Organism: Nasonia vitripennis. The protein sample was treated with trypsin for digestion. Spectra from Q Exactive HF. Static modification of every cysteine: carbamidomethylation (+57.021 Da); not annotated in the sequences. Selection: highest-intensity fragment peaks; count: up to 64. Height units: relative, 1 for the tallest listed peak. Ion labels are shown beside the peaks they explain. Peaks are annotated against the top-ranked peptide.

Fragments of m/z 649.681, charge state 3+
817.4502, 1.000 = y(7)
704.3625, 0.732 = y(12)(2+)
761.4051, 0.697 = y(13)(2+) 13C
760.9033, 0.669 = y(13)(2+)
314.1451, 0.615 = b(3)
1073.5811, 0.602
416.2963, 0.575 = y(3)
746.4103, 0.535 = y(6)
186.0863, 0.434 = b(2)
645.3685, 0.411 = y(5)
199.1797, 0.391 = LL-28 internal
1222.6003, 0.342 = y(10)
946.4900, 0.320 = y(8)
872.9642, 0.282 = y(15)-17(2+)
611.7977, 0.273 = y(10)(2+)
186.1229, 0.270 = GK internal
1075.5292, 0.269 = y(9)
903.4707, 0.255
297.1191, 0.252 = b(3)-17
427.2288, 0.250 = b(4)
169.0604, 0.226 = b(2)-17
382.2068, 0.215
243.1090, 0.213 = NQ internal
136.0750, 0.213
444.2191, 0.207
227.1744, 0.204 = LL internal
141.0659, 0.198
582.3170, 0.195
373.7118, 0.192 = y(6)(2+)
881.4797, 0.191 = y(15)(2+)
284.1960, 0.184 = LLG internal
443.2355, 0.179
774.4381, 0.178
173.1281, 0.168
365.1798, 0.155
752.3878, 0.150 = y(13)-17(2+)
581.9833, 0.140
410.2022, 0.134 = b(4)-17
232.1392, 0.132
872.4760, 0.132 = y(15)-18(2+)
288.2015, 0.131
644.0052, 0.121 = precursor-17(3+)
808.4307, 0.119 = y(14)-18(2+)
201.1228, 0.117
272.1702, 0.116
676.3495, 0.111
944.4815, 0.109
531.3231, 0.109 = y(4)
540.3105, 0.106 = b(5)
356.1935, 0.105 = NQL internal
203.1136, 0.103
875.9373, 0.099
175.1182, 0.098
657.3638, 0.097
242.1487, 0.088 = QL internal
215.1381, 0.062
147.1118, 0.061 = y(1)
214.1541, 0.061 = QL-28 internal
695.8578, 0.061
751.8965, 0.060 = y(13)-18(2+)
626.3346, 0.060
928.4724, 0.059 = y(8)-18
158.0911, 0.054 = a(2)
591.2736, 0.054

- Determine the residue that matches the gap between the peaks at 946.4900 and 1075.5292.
  The step is 129.0392; glutamate (E) has residue mass 129.0426 and matches it.

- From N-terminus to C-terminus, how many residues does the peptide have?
  17 amino acid residues.

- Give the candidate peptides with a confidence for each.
  ANQLLGKFEEATNDLRK - confident, 99%

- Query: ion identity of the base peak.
  That peak, m/z 817.4502, is y(7): the last 7 residues (ATNDLRK), charge 1+.

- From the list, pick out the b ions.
  b2, b3, b4 and b5.